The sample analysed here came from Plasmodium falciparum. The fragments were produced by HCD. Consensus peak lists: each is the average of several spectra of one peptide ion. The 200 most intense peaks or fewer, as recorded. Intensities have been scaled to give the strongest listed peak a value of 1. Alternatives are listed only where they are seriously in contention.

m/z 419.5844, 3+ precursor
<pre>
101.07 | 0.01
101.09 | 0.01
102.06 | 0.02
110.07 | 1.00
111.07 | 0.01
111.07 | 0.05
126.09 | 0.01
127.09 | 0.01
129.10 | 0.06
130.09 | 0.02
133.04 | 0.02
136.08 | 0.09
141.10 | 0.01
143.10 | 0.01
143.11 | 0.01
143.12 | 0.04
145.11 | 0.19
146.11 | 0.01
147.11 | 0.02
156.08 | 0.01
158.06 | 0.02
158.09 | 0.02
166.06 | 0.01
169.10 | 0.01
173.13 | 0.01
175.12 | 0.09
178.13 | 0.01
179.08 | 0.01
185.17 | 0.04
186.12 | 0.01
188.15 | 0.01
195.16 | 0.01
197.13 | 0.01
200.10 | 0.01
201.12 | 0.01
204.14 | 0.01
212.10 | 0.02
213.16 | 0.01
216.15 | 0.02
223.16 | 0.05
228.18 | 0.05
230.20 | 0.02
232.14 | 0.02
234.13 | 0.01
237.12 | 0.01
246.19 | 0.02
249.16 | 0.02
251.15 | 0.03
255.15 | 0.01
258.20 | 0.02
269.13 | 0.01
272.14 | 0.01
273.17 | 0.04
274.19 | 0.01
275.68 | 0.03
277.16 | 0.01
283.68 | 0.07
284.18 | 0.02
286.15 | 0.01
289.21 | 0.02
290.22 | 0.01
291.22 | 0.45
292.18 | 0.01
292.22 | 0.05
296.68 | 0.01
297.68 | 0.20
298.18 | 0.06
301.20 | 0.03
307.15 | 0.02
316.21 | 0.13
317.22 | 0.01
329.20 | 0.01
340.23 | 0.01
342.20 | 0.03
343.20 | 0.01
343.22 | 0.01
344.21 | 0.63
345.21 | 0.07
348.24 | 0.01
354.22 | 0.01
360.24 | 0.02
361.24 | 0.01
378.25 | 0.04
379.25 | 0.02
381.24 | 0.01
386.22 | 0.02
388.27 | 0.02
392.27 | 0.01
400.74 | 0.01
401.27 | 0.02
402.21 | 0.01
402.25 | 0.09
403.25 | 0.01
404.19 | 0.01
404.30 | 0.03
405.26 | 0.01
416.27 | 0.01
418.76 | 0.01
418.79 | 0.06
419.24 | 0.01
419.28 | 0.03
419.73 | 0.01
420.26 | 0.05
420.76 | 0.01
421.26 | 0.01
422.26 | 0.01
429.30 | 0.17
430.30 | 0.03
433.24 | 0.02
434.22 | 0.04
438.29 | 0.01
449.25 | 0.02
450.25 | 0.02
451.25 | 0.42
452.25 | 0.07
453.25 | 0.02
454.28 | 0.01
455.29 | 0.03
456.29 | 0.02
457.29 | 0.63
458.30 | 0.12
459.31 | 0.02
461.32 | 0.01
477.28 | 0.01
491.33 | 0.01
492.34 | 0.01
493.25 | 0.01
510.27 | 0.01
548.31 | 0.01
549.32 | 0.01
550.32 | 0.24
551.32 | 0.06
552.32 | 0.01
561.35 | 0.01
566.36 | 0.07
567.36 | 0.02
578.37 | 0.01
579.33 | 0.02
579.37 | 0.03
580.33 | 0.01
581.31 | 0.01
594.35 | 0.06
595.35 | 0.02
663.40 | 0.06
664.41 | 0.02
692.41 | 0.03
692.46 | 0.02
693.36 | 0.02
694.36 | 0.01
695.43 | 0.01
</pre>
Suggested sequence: [+144.1021]-AGALHIVC[+57.0215]K[+144.1021]
Certainty: 99%
Modifications: an iTRAQ 4-plex tag on the N-terminus, carbamidomethylation on C8 and an iTRAQ 4-plex tag on K9
Molecular formula: C50[13C]6H97N15[15N]2O13S
Share of listed intensity explained: 72%
Order not fixed by the main ion series: none
Ions assigned: 110.07 = imm(H); 111.07 = imm(H) 13C; 133.04 = imm(C(cam)); 145.11 = tag ion; 146.11 = tag ion 13C; 185.17 = internal IV-28; 188.15 = a1; 213.16 = internal IV; 216.15 = b1; 223.16 = internal LH-28; 251.15 = internal LH; 273.17 = b2; 274.19 = y1-17; 291.22 = y1; 292.22 = y1 13C; 297.68 = b5^2; 298.18 = b5^2 13C; 316.21 = a3; 317.22 = a3 13C; 344.21 = b3; 345.21 = b3 13C; 354.22 = b6^2; 400.74 = y5^2; 429.30 = a4; 430.30 = a4 13C; 433.24 = y2-18; 434.22 = y2-17; 451.25 = y2; 452.25 = y2 13C; 453.25 = y2 13C2; 457.29 = b4; 458.30 = b4 13C; 459.31 = b4 13C2; 550.32 = y3; 551.32 = y3 13C; 552.32 = y3 13C2; 566.36 = a5; 567.36 = a5 13C; 594.35 = b5; 595.35 = b5 13C; 663.40 = y4; 664.41 = y4 13C